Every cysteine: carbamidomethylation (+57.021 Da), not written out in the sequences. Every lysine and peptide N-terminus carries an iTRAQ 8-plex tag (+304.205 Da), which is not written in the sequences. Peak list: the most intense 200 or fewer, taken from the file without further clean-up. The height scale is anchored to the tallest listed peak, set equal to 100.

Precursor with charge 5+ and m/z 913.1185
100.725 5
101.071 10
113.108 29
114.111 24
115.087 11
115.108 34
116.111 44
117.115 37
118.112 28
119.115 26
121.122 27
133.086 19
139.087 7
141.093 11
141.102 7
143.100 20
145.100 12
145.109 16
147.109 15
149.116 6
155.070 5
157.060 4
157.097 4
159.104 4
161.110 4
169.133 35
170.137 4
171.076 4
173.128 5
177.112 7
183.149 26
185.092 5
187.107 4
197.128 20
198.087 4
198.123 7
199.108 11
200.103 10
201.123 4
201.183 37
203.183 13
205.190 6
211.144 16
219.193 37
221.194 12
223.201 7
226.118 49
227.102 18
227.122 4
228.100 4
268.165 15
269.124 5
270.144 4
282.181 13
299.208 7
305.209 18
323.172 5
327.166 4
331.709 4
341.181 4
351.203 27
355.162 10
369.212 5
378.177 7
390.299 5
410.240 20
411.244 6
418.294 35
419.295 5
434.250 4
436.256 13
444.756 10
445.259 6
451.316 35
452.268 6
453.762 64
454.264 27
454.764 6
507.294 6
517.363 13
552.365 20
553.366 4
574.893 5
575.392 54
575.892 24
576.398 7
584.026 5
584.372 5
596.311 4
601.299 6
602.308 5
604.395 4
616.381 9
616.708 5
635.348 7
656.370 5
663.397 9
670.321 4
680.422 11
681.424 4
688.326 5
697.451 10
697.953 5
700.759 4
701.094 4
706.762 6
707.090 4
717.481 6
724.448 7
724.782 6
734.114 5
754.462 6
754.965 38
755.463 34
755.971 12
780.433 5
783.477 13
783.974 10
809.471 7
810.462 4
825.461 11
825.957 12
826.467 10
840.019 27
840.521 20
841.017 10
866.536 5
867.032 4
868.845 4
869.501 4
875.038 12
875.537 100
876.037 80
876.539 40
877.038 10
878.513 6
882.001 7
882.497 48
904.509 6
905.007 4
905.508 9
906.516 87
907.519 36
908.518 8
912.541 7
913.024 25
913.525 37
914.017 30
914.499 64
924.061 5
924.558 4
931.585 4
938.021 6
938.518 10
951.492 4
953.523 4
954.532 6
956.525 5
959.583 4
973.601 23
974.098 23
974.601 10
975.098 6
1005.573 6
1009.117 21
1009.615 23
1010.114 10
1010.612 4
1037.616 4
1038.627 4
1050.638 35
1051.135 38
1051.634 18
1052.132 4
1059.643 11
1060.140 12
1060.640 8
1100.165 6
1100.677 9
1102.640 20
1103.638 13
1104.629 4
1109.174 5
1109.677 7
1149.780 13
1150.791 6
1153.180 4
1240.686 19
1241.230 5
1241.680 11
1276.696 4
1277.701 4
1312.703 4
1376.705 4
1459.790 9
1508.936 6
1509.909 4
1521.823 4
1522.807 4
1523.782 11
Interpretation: IVSIKPFN[Deamidated]GIAPVATVSSASTPQPIAQSSPVPEQTK via the M+1 peak (confidence 0.80)
Measured neutral mass: 4560.556 Da (M+1 peak)
Fragment matches: y1 451.316 | y2 552.365 | y3 680.422 | y4 809.471 | y5 906.516 | y5(2+) 453.762 | y7 1102.640 | y9 1276.696 | b1 418.294 | b2 517.363 | b3 604.395 | b4 717.481 | b5 1149.780 | b5(2+) 575.392 | b7(2+) 697.451 | b8 1508.936 | b8(2+) 754.965 | b9(2+) 783.477 | b10(2+) 840.019 | b11(2+) 875.537 | b12(2+) 924.061 | b13(2+) 973.601 | b14(2+) 1009.117 | b15(2+) 1059.643 | b16(2+) 1109.174 | y3-NH3 663.397 | y3-H2O(2+) 331.709 | y5-H2O(2+) 444.756 | b11-H2O(2+) 866.536 | b15-H2O(2+) 1050.638 | b16-H2O(2+) 1100.165 | a1 390.299 | internal SP-CO 157.097 | internal PV-CO 169.133 | internal SI-CO 173.128 | internal PI-CO 183.149 | internal SP 185.092 | internal VS 187.107 | internal PV 197.128 | internal PQ-CO 198.123 | internal TP 199.108 | internal AQ 200.103 | internal SI 201.123 | internal PI 211.144 | internal PQ 226.118 | internal PE 227.102 | internal APV 268.165 | internal IAP 282.181 | internal PQP 323.172 | internal TPQ 327.166 | internal PEQ 355.162 | internal PVAT 369.212 | internal QPIA 410.240 | internal PQPI 436.256 | internal PQPIA 507.294 | internal PFN[Deamidated]GIA 601.299 | internal PQPIAQ 635.348 | Imm-Q 101.071 | cleaved tag 305.209 | tag reporter 113.108 | tag reporter 114.111 | tag reporter 115.108 | tag reporter 116.111 | tag reporter 117.115 | tag reporter 118.112 | tag reporter 119.115 | tag reporter 121.122 | internal PV-CO isotope 170.137 | internal PQ isotope 227.122 | internal QPIA isotope 411.244 | b1 isotope 419.295 | y5-H2O(2+) isotope 445.259 | y5(2+) isotope 454.264 | y5(2+) 2nd isotope 454.764 | y2 isotope 553.366 | b5(2+) isotope 575.892 | b5(2+) 2nd isotope 576.398 | internal PFN[Deamidated]GIA isotope 602.308 | y3 isotope 681.424 | b7(2+) isotope 697.953 | b8(2+) isotope 755.463 | b8(2+) 2nd isotope 755.971 | b9(2+) isotope 783.974 | b10(2+) isotope 840.521 | b10(2+) 2nd isotope 841.017 | b11-H2O(2+) isotope 867.032 | b11(2+) isotope 876.037 | b11(2+) 2nd isotope 876.539 | b11(2+) 3rd isotope 877.038 | y5 isotope 907.519 | y5 2nd isotope 908.518 | b12(2+) isotope 924.558 | b13(2+) isotope 974.098 | b13(2+) 2nd isotope 974.601 | b13(2+) 3rd isotope 975.098 | b14(2+) isotope 1009.615 | b14(2+) 2nd isotope 1010.114 | b14(2+) 3rd isotope 1010.612 | b15-H2O(2+) isotope 1051.135 | b15-H2O(2+) 2nd isotope 1051.634 | b15-H2O(2+) 3rd isotope 1052.132 | b15(2+) isotope 1060.140 | b15(2+) 2nd isotope 1060.640 | y7 isotope 1103.638 | b16(2+) isotope 1109.677 | b5 isotope 1150.791 | y9 isotope 1277.701

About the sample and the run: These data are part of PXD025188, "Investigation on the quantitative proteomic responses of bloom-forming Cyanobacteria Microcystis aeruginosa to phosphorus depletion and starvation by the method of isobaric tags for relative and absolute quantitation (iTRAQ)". The sample was taken from Microcystis aeruginosa. Conditions of this sample: strain: FACHB-905; material: cells; medium: BG-11 with varied phosphorus; time: 7 days; mixed conditions: phosphorus 5.4 mg/L (2 replicates), 0.054 mg/L (3 replicates), 0 mg/L (3 replicates); fraction: SCX fraction 6. Protein digestion was performed with trypsin. The spectra come from Q Exactive HF, and fragmentation was by HCD.